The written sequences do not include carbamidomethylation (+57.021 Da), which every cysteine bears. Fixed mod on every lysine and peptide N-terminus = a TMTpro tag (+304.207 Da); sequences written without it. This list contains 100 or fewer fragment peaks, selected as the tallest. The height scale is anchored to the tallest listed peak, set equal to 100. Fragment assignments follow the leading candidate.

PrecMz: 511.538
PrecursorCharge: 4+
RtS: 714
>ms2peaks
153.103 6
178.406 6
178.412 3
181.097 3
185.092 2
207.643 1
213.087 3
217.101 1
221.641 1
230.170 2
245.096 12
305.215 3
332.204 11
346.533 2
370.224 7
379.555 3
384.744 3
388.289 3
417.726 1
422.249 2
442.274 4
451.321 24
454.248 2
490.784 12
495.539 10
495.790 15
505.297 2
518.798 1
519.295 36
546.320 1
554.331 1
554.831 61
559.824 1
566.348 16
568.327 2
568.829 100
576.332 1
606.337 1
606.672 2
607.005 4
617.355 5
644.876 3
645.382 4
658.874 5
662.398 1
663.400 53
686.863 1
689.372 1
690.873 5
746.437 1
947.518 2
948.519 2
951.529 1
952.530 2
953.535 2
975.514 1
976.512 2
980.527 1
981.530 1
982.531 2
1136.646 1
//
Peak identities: 451.321 [y1 +K], 566.348 [y2 +D], 663.400 [y3 +P], 332.204 [y3++], 454.248 [y5++ +PM(ox)], 442.274 [b1 +H], 221.641 [b1++], 384.744 [b4++ +LGR], 490.784 [b6++ +PD], 519.295 [b7++ +G], 346.533 [b7+++], 1136.646 [b8 +V], 568.829 [b8++], 379.555 [b8+++], 617.355 [b9++ +P], 690.873 [b10++ +M(ox)], 746.437 [y4-CH4SO], 422.249 [y5-CH4SO++], 559.824 [b8-H2O++], 495.539 [precursor-CH4SO++++], 185.092 [internal PD-CO], 213.087 [internal PD], 217.101 [internal PM(ox)-CO], 245.096 [internal PM(ox)], 305.215 [intact tag], 495.790 [precursor-CH4SO++++ M+1]
Putative peptide: HLGRPDGVPM(ox)PDK
Match probability: 99%
Modified residues: oxidation on M10
Formula: C77[13C]14H149N21[15N]4O25S
Calculated mass: 2042.1228 Da
Share of listed intensity explained: 70%
Cleavages seen: 9 of 12

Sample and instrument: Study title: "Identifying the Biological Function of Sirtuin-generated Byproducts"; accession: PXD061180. The biological source of the sample is Homo sapiens. HCT116 NP-40 lysates treated 30 min with 1 mM metabolite or water, heated 48-58 °C, soluble fraction pooled, SP3 trypsin/LysC digestion, TMTpro labelling, basic RP fractionation (12 fractions), nanoLC-MS/MS on Orbitrap Fusion Lumos, HCD MS2. Sample details: strain: HCT116; material: cell lysate; extract: soluble fraction after 48-58 °C heat gradient; multiplexed treatments: water control, O-acetyl-ADP-ribose, ADP-ribose, nicotinamide, NAD, AMP (1 mM each). The proteins had been digested by trypsin. Fragment spectra were generated by HCD and measured on Orbitrap Fusion Lumos.